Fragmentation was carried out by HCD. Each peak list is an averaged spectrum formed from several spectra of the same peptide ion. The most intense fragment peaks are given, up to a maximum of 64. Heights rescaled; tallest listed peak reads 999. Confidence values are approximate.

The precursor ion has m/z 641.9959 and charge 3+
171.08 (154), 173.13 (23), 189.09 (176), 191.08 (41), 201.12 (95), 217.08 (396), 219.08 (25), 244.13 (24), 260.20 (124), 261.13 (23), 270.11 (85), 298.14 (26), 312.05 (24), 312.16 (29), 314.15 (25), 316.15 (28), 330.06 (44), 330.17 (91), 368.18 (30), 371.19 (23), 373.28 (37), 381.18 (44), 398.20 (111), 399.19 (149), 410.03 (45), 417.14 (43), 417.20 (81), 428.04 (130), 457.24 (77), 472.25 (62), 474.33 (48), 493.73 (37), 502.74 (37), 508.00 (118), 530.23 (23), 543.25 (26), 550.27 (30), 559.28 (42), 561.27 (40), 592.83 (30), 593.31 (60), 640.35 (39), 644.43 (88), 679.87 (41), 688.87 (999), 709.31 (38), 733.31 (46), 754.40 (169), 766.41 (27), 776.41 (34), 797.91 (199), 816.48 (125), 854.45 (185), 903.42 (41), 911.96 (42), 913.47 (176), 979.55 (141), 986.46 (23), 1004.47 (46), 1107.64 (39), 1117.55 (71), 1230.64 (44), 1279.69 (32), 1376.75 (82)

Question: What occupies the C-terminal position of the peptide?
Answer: Lysine, K.

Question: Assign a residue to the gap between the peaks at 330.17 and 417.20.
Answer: The spacing comes out at 87.03. That corresponds to serine (S), residue mass 87.03.

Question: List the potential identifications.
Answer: TDLSMPGDKYGDGITLIK (prob. 0.99)

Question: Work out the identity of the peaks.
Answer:
internal LS-CO 173.13
a2+ 189.09
internal SM-CO 191.08
internal LS 201.12
b2+ 217.08
internal SM 219.08
internal DK 244.13
y2+ 260.20
internal PGD 270.11
internal DLS-H2O 298.14
b3-H2O+ 312.16
internal DLS 316.15
b3+ 330.17
y3+ 373.28
internal PGDK 398.20
b4-H2O+ 399.19
b4+ 417.20
y4+ 474.33
b5-H2O+ 530.23
internal PGDKY 561.27
y12++ 640.35
y6+ 644.43
y13-H2O++ 679.87
y13++ 688.87
y14++ 754.40
y15++ 797.91
y8+ 816.48
y16++ 854.45
y9+ 979.55
y10+ 1107.64
y12+ 1279.69
y13+ 1376.75

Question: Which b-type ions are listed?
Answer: b2, b3 and b4.

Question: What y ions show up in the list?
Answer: y2, y3, y4, y6, y8, y9, y10, y12, y13, y14, y15 and y16.